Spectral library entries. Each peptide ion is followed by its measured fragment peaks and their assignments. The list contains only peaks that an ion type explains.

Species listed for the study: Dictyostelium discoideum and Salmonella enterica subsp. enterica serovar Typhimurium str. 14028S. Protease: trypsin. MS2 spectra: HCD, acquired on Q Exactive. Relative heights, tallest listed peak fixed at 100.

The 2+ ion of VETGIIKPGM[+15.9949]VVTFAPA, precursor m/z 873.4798
187.107: 100 <y2>, 500.264: 12 <b5>, 229.117: 12 <b2>, 258.143: 11 <y3>, 120.081: 11 <Imm-F>
201.122: 8 <a2>, 472.274: 5 <a5>, 401.185: 5 <internal PGM[+15.9949]V>, 613.351: 5 <b6>, 169.096: 4 <y2-18>
249.123: 4 <internal TF>, 272.159: 3 <internal TGI>, 1559.836: 3 <b15>, 662.369: 3 <b13-18(2+)>, 571.317: 3 <b11(2+)>
1042.567: 3 <b10>, 1141.621: 3 <b11>, 387.186: 3 <b4>, 482.261: 3 <b5-18>, 242.185: 3 <internal IK>
221.127: 3 <internal TF-28>, 741.444: 3 <b7>, 320.159: 2 <internal TFA>, 330.165: 2 <b3>, 595.341: 2 <b6-18>
385.242: 2 <internal TGII>, 369.175: 2 <b4-18>, 302.115: 2 <internal PGM[+15.9949]>, 601.301: 2 <internal PGM[+15.9949]VVT>, 671.369: 2 <b13(2+)>
1323.712: 2 <b13-18>, 1240.670: 2 <b12>, 585.357: 2 <a6>
Confidence: highly likely

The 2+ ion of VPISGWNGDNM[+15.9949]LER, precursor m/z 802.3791
197.128: 100 <b2>, 1294.542: 88 <y11>, 1230.542: 82 <y11-64>, 752.842: 76 <y13(2+)>, 183.148: 70 <internal PI-28>
169.133: 49 <a2>, 1207.510: 41 <y10>, 720.843: 41 <y13-64(2+)>, 964.410: 41 <y8>, 211.143: 37 <internal PI>
850.367: 33 <y7>, 900.412: 31 <y8-64>, 175.118: 29 <y1>, 298.175: 29 <internal PIS>, 1343.626: 28 <y12-64>
1407.627: 28 <y12>, 1143.511: 27 <y10-64>, 397.242: 20 <b4>, 310.210: 19 <b3>, 793.351: 16 <y6>
355.196: 13 <internal PISG>, 159.092: 12 <Imm-W>, 614.320: 11 <y5-64>, 744.330: 10 <y13-17(2+)>, 304.161: 10 <y2>
287.099: 10 <internal NGD>, 280.165: 6 <internal PIS-18>, 292.200: 5 <b3-18>, 1276.524: 5 <y11-18>, 331.139: 5 <internal SGW>
454.264: 5 <b5>, 541.275: 4 <internal PISGW>, 639.267: 4 <y11-17(2+)>
Confidence: almost certain

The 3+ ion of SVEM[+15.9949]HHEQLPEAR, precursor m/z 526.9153
159.112: 100 <a2>, 472.250: 37 <y4>, 246.155: 27 <y2>, 187.107: 18 <b2>, 664.819: 17 <y11-64(2+)>
558.780: 14 <y9(2+)>, 696.818: 13 <y11(2+)>, 842.435: 12 <y7>, 687.813: 11 <y11-18(2+)>, 490.250: 11 <y8(2+)>
497.705: 11 <b8(2+)>, 979.493: 10 <y8>, 236.629: 9 <y4(2+)>, 110.071: 9 <Imm-H>, 585.334: 8 <y5>
713.392: 8 <y6>, 175.119: 6 <y1>, 632.298: 5 <y10(2+)>, 375.198: 3 <y3>, 275.124: 3 <internal HH>
455.226: 2 <y4-17>, 554.247: 2 <b9(2+)>, 227.102: 2 <internal PE>, 316.149: 2 <b3>, 102.055: 2 <Imm-E>
433.676: 2 <b7(2+)>, 551.201: 2 <internal EM[+15.9949]HH>, 414.143: 2 <internal EM[+15.9949]H>, 505.582: 2 <p-64(3+)>, 497.903: 2 <y12(3+)>
508.252: 2 <internal HEQL>, 285.100: 2 <internal M[+15.9949]H>, 866.342: 2 <b7>, 298.140: 1 <b3-18>, 396.131: 1 <internal EM[+15.9949]H-18>
101.071: 1 <Imm-Q>, 696.368: 1 <y6-17>, 267.109: 1 <internal HE>
Confidence: almost certain